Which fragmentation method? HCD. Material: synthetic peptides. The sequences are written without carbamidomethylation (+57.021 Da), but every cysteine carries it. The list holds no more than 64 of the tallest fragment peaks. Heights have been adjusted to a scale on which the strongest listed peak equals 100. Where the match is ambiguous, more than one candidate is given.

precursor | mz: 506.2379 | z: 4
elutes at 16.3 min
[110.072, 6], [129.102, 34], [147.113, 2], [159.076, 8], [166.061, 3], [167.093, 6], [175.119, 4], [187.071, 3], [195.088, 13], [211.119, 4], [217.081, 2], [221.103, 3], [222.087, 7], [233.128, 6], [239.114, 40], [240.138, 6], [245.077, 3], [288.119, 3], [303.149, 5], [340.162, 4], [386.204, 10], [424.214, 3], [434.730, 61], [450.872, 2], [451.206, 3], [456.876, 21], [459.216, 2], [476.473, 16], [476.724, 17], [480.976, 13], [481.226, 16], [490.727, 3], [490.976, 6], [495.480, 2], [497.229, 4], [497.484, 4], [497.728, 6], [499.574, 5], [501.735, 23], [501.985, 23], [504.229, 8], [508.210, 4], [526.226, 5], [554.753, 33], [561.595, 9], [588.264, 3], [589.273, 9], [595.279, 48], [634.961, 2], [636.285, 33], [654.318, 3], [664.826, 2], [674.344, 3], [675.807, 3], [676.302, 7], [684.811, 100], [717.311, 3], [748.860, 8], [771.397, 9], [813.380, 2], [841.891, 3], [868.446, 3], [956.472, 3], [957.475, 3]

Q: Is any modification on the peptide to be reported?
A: No, none to report.

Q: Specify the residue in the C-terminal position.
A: The residue is arginine (R).

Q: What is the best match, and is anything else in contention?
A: THTGEKPYTCLECNRR
Reliability: almost certain

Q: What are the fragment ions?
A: y10++ (684.811); y14+++ (595.279); b2+ (239.114); y9++ (636.285); y8++ (554.753); precursor-NH3++++ (501.985); precursor-H2O++++ (501.735); y10+++ (456.876); y15++++ iso1 (481.226); y15++++ (480.976); y13+++ (561.595); internal TG (159.076); y7++ (504.229); y11++ (748.860); y10-NH3++ (676.302); immonium H (110.072); b5+ (526.226); y11+++ (499.574); y4++ (303.149); y1+ (175.119); b3+ (340.162); b5-H2O+ (508.210); a2+ (211.119); b6+ (654.318); y10-H2O++ (675.807); internal GE (187.071); b10++ (588.264); internal TGE (288.119); y6++ (424.214); b2-H2O+ (221.103); y5-NH3+ (717.311); y13++ (841.891); y12++ (813.380)